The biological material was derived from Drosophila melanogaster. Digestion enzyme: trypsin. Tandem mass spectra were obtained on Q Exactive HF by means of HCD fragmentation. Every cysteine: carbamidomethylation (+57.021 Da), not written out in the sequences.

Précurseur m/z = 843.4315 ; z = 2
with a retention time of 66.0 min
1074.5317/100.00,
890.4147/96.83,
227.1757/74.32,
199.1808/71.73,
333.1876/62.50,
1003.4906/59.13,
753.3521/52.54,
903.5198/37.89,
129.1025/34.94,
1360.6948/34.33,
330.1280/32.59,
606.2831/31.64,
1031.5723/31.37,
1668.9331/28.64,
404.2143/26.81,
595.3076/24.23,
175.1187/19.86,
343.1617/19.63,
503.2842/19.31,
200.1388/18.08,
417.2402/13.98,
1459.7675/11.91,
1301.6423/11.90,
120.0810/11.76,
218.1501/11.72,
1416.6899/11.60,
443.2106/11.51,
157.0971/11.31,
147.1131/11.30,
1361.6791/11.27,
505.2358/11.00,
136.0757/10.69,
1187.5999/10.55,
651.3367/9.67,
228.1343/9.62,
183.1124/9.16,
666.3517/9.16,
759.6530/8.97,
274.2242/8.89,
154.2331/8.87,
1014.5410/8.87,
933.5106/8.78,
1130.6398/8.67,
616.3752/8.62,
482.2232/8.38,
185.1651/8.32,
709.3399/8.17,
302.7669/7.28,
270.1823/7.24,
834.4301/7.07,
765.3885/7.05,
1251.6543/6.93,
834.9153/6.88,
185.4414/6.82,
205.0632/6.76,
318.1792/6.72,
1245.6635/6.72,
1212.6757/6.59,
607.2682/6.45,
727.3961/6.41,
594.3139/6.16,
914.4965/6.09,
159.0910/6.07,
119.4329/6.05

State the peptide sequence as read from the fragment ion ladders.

The precursor ion at m/z 843.4315 carries charge 2+, so its neutral mass is 1684.848 Da.

Starting from water plus a proton (19.018), the y series reads from the C-terminus:
y1 175.1187: +156.1009 = R
y3 333.1876: +158.0689 = possibly A + S, or G + T (order not shown)
y5 505.2358: +172.0482 = possibly D + G (order not shown)
y6 606.2831: +101.0473 = T
y7 753.3521: +147.0690 = F
y8 890.4147: +137.0626 = H
y9 1003.4906: +113.0759 = L/I
y10 1074.5317: +71.0411 = A
y11 1187.5999: +113.0682 = L/I
y12 1301.6423: +114.0424 = N
Gap between the last y ion and the whole peptide (MH+): 384.21 = an unassigned stretch

b ions, from the N-terminus, starting at a proton (1.007):
b? 157.0971: +156.0898 = possibly R, or G + V (order not shown)
b? 270.1823: +113.0852 = L/I
b? 933.5106: +663.3283 = an unassigned stretch

Across the two ladders, b 270.1823 to the complement of y 1301.6423: 115.04 = D

Partial sequence: [156.0898]LDNLALHFT[172.0482][158.0689]R. L stands for leucine or isoleucine, which have the same mass.

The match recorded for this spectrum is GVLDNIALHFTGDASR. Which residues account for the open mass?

The gap of 156.0898 is GV, calculated 156.090.
The gap of 172.0482 is GD, calculated 172.048.
The gap of 158.0689 is AS, calculated 158.069.
Total: 1684.853 Da calculated, 1684.848 Da from the precursor.

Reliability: secure, 99%
Marked peaks: 1074.5317 [y10], 890.4147 [y8], 333.1876 [y3], 1003.4906 [y9], 753.3521 [y7], 129.1025 [a2], 606.2831 [y6], 595.3076 [b6-NH3], 175.1187 [y1], 343.1617 [LDN internal], 200.1388 [NI-CO internal], 1301.6423 [y12], 120.0810 [Imm-F], 1416.6899 [y13], 157.0971 [b2], 505.2358 [y5], 1187.5999 [y11], 651.3367 [y12^2], 228.1343 [NI internal], 666.3517 [b7-NH3], 933.5106 [b9], 482.2232 [b5-NH3], 270.1823 [b3], 834.4301 [prec-H2O^2], 765.3885 [y14^2], 834.9153 [prec-NH3^2], 594.3139 [y11^2]
Another precursor seems to contribute: LLVDDVQSSLLVADAK, 2+, precursor 843.47. Ions: 147.1131 [y1], 218.1501 [y2], 227.1757 [b2], 404.2143 [y4], 503.2842 [y5], 903.5198 [y9], 1031.5723 [y10], 1130.6398 [y11], 1245.6635 [y12], 1360.6948 [y13], 1459.7675 [y14]